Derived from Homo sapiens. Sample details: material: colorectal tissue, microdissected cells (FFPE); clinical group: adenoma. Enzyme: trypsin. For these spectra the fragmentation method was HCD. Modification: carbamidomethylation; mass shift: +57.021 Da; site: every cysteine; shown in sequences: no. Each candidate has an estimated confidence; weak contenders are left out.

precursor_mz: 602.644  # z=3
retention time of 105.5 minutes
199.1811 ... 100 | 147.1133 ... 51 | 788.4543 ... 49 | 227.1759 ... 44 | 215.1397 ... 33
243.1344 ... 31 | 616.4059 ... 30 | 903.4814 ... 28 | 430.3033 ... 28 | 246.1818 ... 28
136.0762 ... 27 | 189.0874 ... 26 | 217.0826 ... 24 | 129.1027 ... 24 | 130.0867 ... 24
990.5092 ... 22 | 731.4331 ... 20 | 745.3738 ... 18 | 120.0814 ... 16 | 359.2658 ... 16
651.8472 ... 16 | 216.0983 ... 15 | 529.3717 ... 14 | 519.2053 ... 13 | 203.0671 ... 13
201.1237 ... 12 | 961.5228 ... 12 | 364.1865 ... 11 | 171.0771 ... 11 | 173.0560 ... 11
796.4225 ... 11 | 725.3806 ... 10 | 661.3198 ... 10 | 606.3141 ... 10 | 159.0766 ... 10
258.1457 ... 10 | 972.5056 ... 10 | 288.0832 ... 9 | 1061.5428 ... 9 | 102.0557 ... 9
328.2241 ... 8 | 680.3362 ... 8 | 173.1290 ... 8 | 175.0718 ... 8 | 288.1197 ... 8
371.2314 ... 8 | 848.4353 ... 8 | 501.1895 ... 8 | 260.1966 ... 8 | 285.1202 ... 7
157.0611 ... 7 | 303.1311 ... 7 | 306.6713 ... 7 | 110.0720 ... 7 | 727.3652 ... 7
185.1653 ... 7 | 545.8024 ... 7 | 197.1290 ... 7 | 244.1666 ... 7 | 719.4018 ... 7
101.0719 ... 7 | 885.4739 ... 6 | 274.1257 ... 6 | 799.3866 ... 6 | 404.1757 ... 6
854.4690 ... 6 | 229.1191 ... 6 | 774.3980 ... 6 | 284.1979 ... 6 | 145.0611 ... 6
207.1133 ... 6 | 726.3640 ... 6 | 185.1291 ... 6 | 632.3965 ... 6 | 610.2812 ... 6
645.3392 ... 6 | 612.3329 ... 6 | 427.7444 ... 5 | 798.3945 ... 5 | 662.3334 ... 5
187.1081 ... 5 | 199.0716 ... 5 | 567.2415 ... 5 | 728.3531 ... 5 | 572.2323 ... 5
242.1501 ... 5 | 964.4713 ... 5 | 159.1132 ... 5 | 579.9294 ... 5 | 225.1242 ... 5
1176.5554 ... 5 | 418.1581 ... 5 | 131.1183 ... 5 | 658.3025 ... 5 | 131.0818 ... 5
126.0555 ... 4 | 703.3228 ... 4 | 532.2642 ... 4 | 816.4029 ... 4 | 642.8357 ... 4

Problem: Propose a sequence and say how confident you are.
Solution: LITSNTDASDGDSVALVK
ID confidence: 0.99

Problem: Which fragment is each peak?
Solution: 129.1027 (y1-H2O), 130.0867 (y1-NH3), 131.0818 (int(AS-CO)), 145.0611 (int(DG-CO)), 147.1133 (y1), 159.0766 (int(AS)), 159.1132 (int(SV-CO)), 171.0771 (int(TS-H2O)), 173.0560 (int(DG)), 175.0718 (int(SD-CO)), 185.1291 (int(AL)), 187.1081 (int(SV)), 189.0874 (int(TS)), 197.1290 (int(IT-H2O)), 199.0716 (int(TD-H2O)), 199.1811 (a2), 203.0671 (int(SD)), 215.1397 (int(IT)), 216.0983 (int(NT)), 217.0826 (int(TD)), 227.1759 (b2), 246.1818 (y2), 258.1457 (int(SVA)), 284.1979 (int(VAL)), 285.1202 (int(TSN-H2O)), 288.0832 (int(DGD)), 288.1197 (int(TDA)), 303.1311 (int(TSN)), 328.2241 (b3), 359.2658 (y3), 371.2314 (int(SVAL)), 404.1757 (int(TSNT)), 418.1581 (int(SNTD)), 430.3033 (y4), 529.3717 (y5), 612.3329 (b6-H2O), 616.4059 (y6), 727.3652 (b7-H2O), 728.3531 (b7-NH3), 731.4331 (y7), 745.3738 (b7), 788.4543 (y8), 798.3945 (b8-H2O), 799.3866 (b8-NH3), 885.4739 (y9-H2O), 903.4814 (y9), 972.5056 (y10-H2O), 990.5092 (y10), 1061.5428 (y11)